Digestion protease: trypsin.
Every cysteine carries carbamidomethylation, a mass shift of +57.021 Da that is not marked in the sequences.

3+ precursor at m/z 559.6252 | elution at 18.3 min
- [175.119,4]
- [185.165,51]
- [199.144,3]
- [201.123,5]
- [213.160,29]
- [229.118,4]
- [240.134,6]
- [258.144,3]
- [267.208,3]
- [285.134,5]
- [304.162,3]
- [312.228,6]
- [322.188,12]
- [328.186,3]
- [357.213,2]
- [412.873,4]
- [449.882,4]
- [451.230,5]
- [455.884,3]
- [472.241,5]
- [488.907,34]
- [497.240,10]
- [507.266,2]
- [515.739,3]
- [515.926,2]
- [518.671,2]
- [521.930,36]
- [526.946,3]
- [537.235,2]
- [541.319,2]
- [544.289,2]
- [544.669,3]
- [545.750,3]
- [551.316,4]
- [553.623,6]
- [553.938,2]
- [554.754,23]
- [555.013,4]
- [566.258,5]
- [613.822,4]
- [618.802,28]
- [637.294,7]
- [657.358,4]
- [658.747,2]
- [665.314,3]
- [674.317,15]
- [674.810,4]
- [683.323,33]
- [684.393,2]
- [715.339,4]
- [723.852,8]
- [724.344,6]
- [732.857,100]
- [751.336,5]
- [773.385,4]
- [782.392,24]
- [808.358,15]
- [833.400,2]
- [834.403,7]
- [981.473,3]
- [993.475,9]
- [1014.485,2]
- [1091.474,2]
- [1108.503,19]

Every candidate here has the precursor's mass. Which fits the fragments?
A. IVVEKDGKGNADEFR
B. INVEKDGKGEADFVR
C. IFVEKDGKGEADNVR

A
The number of matched b and y ions is 19 for A, 3 for B and 2 for C.

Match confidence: near certain
Ions assigned: y13(2+) = 732.857, a2 = 185.165, y14(3+) = 521.930, y13(3+) = 488.907, y12(2+) = 683.323, b2 = 213.160, y11(2+) = 618.802, y14(2+) = 782.392, y10(2+) = 554.754, y10 = 1108.503, y7 = 808.358, y12-18(2+) = 674.317, y2 = 322.188, y9(2+) = 497.240, y9 = 993.475, y13-18(2+) = 723.852, y5 = 637.294, precursor-18(3+) = 553.623, int EK-18 = 240.134, b3 = 312.228, y13-17(2+) = 724.344, y3 = 451.230, y4 = 566.258, int VEKD = 472.241, y6 = 751.336, int VE-28 = 201.123, y1 = 175.119, y12-17(2+) = 674.810, b12(2+) = 613.822, int VE = 229.118, y14-18(2+) = 773.385, int VVE = 328.186, int EK = 258.144, y10-18(2+) = 545.750, int VV = 199.144, y12(3+) = 455.884, b6 = 684.393, y10-17 = 1091.474, int VEK = 357.213